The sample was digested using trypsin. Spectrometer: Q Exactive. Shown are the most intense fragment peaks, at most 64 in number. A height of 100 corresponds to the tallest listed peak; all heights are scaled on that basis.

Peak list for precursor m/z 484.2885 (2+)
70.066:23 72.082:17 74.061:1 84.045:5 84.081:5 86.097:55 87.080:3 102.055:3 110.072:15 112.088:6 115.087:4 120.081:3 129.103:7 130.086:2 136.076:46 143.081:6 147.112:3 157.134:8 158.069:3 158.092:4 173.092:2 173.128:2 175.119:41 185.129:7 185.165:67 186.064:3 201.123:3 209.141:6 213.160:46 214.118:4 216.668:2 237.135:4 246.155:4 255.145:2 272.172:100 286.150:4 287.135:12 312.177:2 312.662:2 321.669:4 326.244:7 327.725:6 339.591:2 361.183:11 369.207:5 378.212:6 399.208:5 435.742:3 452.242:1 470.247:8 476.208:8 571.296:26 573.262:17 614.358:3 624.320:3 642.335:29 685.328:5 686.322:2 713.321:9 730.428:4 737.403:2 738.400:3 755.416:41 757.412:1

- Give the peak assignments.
  - imm. V, 72.082
- imm. T, 74.061
- imm. L/I, 86.097
- imm. H, 110.072
- imm. R-NH3, 112.088
- internal LA-CO, 157.134
- y1-NH3, 158.092
- internal AT, 173.092
- y1, 175.119
- internal LA, 185.129
- a2, 185.165
- b2, 213.160
- y5²⁺, 286.150
- y2, 312.177
- y6-H2O²⁺, 312.662
- y6²⁺, 321.669
- b3, 326.244
- y7-H2O²⁺, 369.207
- y7²⁺, 378.212
- y3, 399.208
- y4-H2O, 452.242
- y4, 470.247
- y5, 571.296
- y6-H2O, 624.320
- y6, 642.335
- y7-H2O, 737.403
- y7, 755.416

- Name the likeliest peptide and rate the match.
  LVLATASHR (0.99)